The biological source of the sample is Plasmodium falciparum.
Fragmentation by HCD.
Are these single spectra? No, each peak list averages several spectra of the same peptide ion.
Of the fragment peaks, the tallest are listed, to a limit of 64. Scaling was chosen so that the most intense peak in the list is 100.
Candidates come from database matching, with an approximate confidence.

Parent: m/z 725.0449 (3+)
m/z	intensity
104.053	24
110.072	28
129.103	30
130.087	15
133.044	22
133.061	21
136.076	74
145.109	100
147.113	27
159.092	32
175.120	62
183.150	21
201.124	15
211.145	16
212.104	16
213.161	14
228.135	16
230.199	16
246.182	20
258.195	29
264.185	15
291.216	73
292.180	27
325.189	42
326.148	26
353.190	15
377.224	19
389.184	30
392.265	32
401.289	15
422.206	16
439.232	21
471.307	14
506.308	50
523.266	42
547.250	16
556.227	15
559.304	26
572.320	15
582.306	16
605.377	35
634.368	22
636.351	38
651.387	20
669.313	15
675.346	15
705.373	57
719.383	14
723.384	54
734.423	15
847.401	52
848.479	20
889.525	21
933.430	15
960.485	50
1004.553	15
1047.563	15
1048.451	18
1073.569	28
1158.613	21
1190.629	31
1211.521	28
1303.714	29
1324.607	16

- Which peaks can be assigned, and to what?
  y1 +K[iTRAQ4plex] at 291.216; y2 +T at 392.265; y3 +N at 506.308; y4 +V at 605.377; y5 +E at 734.423; b3 +[iTRAQ4plex]-YSQ at 523.266; b4 +L at 636.351; b5 +S at 723.384; b8 +PLN at 1047.563; b5-H2O at 705.373; internal PLN at 325.189; Imm-M at 104.053; Imm-Y at 136.076; intact tag at 145.109

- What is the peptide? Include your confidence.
  [iTRAQ4plex]-YSQLSPLNMFNEVNTK[iTRAQ4plex] - confident, 99%